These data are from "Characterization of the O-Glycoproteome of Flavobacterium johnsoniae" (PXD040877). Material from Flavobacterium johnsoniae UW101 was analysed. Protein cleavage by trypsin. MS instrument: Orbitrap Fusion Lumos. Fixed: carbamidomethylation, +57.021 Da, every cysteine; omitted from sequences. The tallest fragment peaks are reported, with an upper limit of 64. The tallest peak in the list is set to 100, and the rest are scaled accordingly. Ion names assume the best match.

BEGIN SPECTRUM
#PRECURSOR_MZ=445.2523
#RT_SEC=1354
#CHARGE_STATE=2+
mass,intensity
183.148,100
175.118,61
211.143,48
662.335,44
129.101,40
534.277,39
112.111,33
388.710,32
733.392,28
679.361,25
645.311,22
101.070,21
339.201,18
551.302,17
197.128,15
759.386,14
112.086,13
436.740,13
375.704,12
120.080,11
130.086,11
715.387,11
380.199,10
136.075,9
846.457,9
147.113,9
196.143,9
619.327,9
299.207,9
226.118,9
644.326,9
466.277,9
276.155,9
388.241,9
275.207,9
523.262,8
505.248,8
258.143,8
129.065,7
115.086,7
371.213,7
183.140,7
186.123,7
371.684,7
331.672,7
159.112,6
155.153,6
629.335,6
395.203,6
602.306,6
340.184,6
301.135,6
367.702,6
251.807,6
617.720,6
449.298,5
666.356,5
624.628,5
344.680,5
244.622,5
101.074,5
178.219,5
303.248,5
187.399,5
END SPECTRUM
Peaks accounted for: none made
Rank 1: unknown
Measured neutral mass: 888.490 Da